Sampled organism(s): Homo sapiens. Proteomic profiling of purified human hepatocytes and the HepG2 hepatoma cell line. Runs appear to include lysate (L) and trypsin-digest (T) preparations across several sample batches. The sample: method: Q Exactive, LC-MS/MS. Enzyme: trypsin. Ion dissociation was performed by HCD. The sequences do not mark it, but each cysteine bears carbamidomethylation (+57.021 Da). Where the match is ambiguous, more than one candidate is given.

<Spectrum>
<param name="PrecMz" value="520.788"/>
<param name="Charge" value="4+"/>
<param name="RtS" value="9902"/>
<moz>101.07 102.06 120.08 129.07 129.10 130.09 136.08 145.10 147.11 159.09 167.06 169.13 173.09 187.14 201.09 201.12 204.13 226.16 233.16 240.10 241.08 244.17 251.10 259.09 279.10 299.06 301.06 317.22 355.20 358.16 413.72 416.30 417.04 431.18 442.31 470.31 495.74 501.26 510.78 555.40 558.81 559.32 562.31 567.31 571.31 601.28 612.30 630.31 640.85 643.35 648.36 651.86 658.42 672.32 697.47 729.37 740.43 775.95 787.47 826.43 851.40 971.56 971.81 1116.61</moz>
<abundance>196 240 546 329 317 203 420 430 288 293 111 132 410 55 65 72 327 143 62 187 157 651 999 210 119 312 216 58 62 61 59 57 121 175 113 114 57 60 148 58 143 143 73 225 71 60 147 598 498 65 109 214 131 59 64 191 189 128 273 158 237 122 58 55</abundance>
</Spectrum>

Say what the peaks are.
101.07 immonium Q
102.06 immonium E
129.10 y(1)-H2O
130.09 y(1)-NH3
145.10 a(2)
147.11 y(1)
173.09 b(2)
226.16 y(2)-H2O
244.17 y(2)
355.20 y(3)-NH3
358.16 internal EEV
413.72 y(7)²⁺
431.18 b(4)
470.31 internal LIRS
501.26 y(4)
562.31 b(11)-H2O²⁺
571.31 b(11)²⁺
601.28 b(6)
612.30 y(5)-H2O
630.31 y(5)
648.36 y(11)²⁺
672.32 b(7)
729.37 y(6)
740.43 y(13)²⁺
775.95 y(14)²⁺
826.43 y(7)

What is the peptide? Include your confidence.
  TAEEVAALIRSLPVEEQPK (99%)

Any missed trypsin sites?
The number of missed sites is 1: after R10.